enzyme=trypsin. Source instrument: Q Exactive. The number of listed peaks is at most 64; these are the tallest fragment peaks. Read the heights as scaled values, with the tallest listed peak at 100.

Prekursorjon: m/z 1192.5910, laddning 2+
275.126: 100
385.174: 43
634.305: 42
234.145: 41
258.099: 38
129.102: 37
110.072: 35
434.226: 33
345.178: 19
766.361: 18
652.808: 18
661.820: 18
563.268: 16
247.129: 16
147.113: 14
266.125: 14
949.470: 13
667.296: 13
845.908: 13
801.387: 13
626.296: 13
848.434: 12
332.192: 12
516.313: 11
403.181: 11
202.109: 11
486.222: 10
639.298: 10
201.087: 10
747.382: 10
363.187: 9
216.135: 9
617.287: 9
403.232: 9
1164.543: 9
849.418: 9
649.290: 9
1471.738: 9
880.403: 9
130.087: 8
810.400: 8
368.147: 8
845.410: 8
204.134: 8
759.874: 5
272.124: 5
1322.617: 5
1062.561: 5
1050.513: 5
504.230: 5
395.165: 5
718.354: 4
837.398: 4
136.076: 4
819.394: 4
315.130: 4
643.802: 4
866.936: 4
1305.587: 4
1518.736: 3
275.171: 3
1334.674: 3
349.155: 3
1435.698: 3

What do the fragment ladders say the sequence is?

The 2+ precursor ion, m/z 1192.5910, has neutral mass 2383.167 Da.

y ladder (C-terminus first), start = water + proton (19.018):
y1 147.113: +128.095 = K
y2 234.145: +87.032 = S
y3 363.187: +129.042 = E
y4 434.226: +71.039 = A
y5 563.268: +129.042 = E
y6 634.305: +71.037 = A
y7 747.382: +113.077 = L/I
y8 848.434: +101.052 = T
y9 949.470: +101.036 = T
y10 1062.561: +113.091 = L/I
y ion 1334.674: +272.113 = a gap, left open
Going from the last y ion to the whole peptide (MH+): 1049.50 = a gap, left open

b ladder (N-terminus first), start = proton (1.007):
b2 275.126: +274.119 = possibly H + H
b3 403.181: +128.055 = Q
b4 504.230: +101.049 = T
b5 667.296: +163.066 = Y
b6 766.361: +99.065 = V
b7 880.403: +114.042 = N
b9 1050.513: +170.110 = a gap that may be A + V, or G + L/I (this step gives no order)
b10 1164.543: +114.030 = N
b12 1322.617: +158.074 = a gap that may be A + S, or G + T (this step gives no order)
b13 1435.698: +113.081 = L/I

Partial sequence: <gap 274.119>QTYVN<gap 170.110>N<gap 158.074>LTTLAEAESK. Any L could be I.

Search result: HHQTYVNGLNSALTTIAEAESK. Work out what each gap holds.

HH weighs 274.118, for the gap of 274.119.
GL weighs 170.106, for the gap of 170.110.
SA weighs 158.069, for the gap of 158.074.
The peptide's calculated mass is 2383.177 Da.

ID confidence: near certain
Peaks accounted for:
  147.11 y1
  234.15 y2
  363.19 y3
  434.23 y4
  563.27 y5
  634.31 y6
  747.38 y7
  848.43 y8
  949.47 y9
  1062.56 y10
  1334.67 y13
  275.13 b2
  403.18 b3
  504.23 b4
  667.30 b5
  766.36 b6
  880.40 b7
  1050.51 b9
  1164.54 b10
  626.30 b11²⁺
  1322.62 b12
  661.82 b12²⁺
  1435.70 b13
  718.35 b13²⁺
  819.39 b15²⁺
  129.10 y1-H2O
  130.09 y1-NH3
  216.14 y2-H2O
  345.18 y3-H2O
  617.29 y6-NH3
  385.17 b3-H2O
  486.22 b4-H2O
  649.29 b5-H2O
  1305.59 b12-NH3
  652.81 b12-H2O²⁺
  1518.74 b14-H2O
  759.87 b14-H2O²⁺
  810.40 b15-H2O²⁺
  866.94 b16-H2O²⁺
  247.13 a2
  639.30 a5
  201.09 int. AE
  266.13 int. HQ
  272.12 int. AEA
  110.07 imm(H)
  136.08 imm(Y)